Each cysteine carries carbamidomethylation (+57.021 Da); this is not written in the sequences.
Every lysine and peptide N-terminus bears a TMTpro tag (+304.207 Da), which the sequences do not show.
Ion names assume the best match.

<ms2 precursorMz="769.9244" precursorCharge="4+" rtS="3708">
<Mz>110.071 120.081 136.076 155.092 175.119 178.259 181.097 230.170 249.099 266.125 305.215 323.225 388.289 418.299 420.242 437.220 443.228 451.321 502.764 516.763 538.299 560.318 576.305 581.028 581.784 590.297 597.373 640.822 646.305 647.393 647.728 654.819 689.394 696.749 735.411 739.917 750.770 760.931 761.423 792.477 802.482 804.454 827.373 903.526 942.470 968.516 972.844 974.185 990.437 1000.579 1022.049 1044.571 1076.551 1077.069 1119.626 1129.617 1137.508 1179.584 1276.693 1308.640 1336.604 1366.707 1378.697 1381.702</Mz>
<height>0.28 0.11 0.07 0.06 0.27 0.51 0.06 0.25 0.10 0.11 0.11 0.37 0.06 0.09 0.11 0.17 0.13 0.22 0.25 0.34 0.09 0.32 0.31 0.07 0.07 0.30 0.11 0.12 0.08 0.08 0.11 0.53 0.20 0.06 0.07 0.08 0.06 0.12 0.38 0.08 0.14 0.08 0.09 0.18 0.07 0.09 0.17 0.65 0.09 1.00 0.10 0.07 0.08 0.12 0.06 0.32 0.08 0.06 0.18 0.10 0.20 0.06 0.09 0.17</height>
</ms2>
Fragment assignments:
120.08 → immonium F
136.08 → immonium Y
175.12 → y1
305.22 → whole tag
418.30 → b1
538.30 → y4
581.03 → b7^3
597.37 → b5^2
647.39 → b9^3
647.73 → b9^3+i
750.77 → b11^3
827.37 → y6
942.47 → y12^2
990.44 → y7
1137.51 → y8
1336.60 → y10
Putative peptide: LVKEDKDAQFYCELSYR, high
Calculated monoisotopic mass: 3075.6521 Da | Precursor mass error: +5.3 ppm | Backbone bonds with an ion: 8 of 16 | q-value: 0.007 | Source protein: Cell surface glycoprotein MUC18 (Mcam, Q8R2Y2) | Protein's organism: Mus musculus | Measured neutral mass: 3075.668 Da

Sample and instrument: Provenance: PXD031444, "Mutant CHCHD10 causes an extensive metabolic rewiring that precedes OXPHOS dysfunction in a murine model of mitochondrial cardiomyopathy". The sample is from Mus musculus. Conditions of this sample: material: heart. Cleaved with trypsin. Instrument = Orbitrap Fusion Lumos; fragmentation = HCD.